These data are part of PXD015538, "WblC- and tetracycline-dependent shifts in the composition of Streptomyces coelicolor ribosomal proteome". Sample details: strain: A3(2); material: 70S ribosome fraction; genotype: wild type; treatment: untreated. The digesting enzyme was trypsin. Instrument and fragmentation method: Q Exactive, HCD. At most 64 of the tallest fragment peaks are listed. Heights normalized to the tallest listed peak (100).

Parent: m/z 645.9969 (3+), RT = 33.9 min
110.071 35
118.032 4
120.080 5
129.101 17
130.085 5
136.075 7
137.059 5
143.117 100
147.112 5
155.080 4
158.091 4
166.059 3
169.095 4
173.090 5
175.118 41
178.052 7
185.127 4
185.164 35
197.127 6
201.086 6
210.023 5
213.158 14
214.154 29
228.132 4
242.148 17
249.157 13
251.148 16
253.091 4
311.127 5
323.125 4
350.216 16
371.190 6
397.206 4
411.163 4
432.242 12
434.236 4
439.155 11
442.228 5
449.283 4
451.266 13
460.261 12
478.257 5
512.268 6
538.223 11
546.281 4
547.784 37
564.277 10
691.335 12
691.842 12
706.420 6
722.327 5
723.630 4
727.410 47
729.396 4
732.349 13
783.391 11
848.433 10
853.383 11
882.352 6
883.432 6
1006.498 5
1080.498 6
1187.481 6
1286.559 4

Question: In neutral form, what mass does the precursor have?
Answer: First m/z − 1.00728, then × 3: 1934.969 Da.

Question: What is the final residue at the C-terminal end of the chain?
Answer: Arginine, symbol R.

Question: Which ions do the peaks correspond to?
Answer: 110.071 = imm H; 143.117 = a1; 155.080 = int AT-H2O; 158.091 = y1-NH3; 169.095 = int AP; 173.090 = int AT; 175.118 = y1; 185.127 = int AL; 201.086 = int AE; 214.154 = a2; 242.148 = b2; 253.091 = int HD; 371.190 = b3; 397.206 = int DAPL; 442.228 = b4; 460.261 = y3; 512.268 = y8^2; 547.784 = y9^2; 564.277 = int PLTHD; 691.335 = y12^2; 691.842 = y12^2 13C; 727.410 = b7; 783.391 = y14^2; 883.432 = y16^2; 1006.498 = y8-NH3

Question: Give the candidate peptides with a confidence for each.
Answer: [Carbamidomethyl]-LAEALATDAPLTHDERR
Reliability: 85%
Not ruled out: something unlisted (15%)